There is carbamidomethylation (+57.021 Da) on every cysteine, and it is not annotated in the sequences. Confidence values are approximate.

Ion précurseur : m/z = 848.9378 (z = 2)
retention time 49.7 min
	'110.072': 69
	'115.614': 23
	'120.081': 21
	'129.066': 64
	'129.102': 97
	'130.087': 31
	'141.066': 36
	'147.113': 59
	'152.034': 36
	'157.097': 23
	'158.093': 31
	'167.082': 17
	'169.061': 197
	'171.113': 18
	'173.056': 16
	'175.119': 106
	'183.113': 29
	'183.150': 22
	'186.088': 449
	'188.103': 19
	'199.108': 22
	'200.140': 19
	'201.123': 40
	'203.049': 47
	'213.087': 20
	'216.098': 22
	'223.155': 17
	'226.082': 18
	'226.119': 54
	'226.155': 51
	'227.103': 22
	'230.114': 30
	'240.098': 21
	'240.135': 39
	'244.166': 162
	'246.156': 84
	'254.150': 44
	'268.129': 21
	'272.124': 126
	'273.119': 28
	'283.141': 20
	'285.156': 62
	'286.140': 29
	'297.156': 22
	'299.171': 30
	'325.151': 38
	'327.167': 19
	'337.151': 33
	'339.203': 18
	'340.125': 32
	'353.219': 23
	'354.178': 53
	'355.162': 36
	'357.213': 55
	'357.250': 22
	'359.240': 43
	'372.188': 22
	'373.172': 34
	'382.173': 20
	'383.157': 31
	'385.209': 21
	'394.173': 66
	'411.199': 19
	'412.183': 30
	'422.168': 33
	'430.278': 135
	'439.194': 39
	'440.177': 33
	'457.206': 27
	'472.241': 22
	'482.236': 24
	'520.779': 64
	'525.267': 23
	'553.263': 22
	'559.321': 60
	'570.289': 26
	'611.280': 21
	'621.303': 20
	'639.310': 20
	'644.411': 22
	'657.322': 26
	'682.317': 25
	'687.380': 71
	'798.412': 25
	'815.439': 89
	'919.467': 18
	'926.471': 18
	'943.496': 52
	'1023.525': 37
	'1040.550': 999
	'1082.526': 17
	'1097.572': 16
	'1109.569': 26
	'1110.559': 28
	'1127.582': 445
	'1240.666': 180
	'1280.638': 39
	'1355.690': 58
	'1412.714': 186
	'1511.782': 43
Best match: GQVGDLSPQQQEALAR
Confidence in the match: 0.99
Modifications: none | Explained intensity: 72% | From protein: SEC14-like protein 4 (Sec14l4, Q8R0F9) | Protein positions: 3-18 | Species: Mus musculus | Precursor neutral mass: 1695.861 Da | Stretches of unproven order: G1-Q2
Assignments:
  1040.550 y9
  186.088 b2
  1127.582 y10
  169.061 b2-NH3
  1412.714 y13
  1240.666 y11
  430.278 y4
  272.124 internal VGD
  175.119 y1
  129.102 internal VG-CO
  815.439 y7
  246.156 y2
  687.380 y6
  520.779 y9++
  285.156 b3
  559.321 y5
  1355.690 y12
  226.119 internal PQ
  354.178 internal PQQ
  943.496 y8
  1511.782 y14
  359.240 y3
  201.123 internal LS
  439.194 b5-H2O
  325.151 b4-NH3
  1023.525 y9-NH3
  373.172 internal GDLS
  440.177 b5-NH3
  158.093 a2
  183.113 internal LS-H2O
  286.140 internal GDL
  1110.559 y10-NH3
  457.206 b5
  1109.569 y10-H2O
  657.322 b7
  570.289 b6
  682.317 internal PQQQEA
  798.412 y7-NH3
  482.236 internal PQQQ
  157.097 internal VG
  553.263 b6-NH3
  268.129 b3-NH3
  385.209 internal VGDL
  611.280 internal PQQQE
  639.310 b7-H2O
  926.471 y8-NH3
  173.056 internal GD

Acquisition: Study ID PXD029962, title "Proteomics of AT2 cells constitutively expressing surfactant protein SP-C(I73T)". This sample is of Mus musculus origin. The sample: strain: C57BL/6J; material: isolated lung alveolar type 2 cells; genotype: wild type (WT/CreERT). enzyme=trypsin. Instrument used: Q Exactive HF. Fragmentation used: HCD.